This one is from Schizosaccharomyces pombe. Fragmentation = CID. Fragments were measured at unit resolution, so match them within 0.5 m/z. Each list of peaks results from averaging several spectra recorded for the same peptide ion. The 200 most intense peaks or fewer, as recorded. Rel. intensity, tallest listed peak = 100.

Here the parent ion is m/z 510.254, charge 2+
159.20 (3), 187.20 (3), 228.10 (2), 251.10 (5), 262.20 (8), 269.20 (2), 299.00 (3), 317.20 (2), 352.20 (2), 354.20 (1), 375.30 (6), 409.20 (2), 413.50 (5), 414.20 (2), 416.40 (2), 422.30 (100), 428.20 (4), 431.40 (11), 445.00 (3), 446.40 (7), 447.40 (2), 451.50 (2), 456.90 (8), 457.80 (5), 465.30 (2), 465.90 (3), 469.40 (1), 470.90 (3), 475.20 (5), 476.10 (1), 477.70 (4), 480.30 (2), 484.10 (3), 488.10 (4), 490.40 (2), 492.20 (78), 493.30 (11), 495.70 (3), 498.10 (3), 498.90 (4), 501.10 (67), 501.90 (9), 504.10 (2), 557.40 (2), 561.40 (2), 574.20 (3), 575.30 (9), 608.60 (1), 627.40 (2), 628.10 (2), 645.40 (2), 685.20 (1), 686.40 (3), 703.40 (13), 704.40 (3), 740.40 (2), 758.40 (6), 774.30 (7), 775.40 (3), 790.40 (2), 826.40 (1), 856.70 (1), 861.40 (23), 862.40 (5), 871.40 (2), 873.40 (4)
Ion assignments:
* 262.20 = y2+ +DK
* 375.30 = y3+ +I
* 446.40 = y4+ +A
* 575.30 = y5+ +E
* 703.40 = y6+ +Q
* 861.40 = y8+ +SA
* 431.40 = y8++
* 159.20 = b2+ +AS
* 574.20 = b6+
* 645.40 = b7+ +A
* 758.40 = b8+ +I
* 873.40 = b9+ +D
* 686.40 = y6-NH3+
* 422.30 = y8-H2O++
* 627.40 = b7-H2O+
* 740.40 = b8-H2O+
* 501.10 = p-H2O++
* 447.40 = y4+ 13C
* 704.40 = y6+ 13C
* 862.40 = y8+ 13C
Ranking:
- ASSAQEAIDK [99%]
Modifications: none | Formula: C41H70N12O18 | Bond coverage: 7 of 9 | Source protein: Endocytosis protein end4 (end4, Q9P6L5) | Residues: 519-528